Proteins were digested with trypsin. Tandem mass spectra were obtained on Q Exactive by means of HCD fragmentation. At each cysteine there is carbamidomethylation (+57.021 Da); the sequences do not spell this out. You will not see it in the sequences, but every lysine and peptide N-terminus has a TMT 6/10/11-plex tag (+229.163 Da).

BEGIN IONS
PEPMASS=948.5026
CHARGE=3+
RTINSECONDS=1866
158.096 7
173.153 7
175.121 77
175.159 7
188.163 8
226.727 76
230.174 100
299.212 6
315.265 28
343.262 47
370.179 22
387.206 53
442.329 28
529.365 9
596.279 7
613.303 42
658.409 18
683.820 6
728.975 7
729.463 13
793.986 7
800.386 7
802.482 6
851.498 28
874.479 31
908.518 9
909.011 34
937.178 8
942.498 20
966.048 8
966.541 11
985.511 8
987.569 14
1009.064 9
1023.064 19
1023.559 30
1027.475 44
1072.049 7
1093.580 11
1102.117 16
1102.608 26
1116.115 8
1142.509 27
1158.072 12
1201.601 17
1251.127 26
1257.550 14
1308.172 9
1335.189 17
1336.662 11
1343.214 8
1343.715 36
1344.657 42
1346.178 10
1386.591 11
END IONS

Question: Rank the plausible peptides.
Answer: IVSESEILKEDDNNWPEPDR, probability 99%

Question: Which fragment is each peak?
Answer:
- 175.121: y1
- 387.206: y3
- 613.303: y5
- 1027.475: y8
- 1142.509: y9
- 1257.550: y10
- 1386.591: y11
- 985.511: y14^2
- 1158.072: y17^2
- 1201.601: y18^2
- 1251.127: y19^2
- 343.262: b1
- 442.329: b2
- 529.365: b3
- 658.409: b4
- 874.479: b6
- 987.569: b7
- 729.463: b9^2
- 793.986: b10^2
- 851.498: b11^2
- 909.011: b12^2
- 966.048: b13^2
- 1023.064: b14^2
- 1116.115: b15^2
- 1335.189: b19^2
- 158.096: y1-17
- 370.179: y3-17
- 596.279: y5-17
- 315.265: a1
- 942.498: prec-18^3
- 230.174: tag ion
- 966.541: b13^2+i
- 1023.559: b14^2+i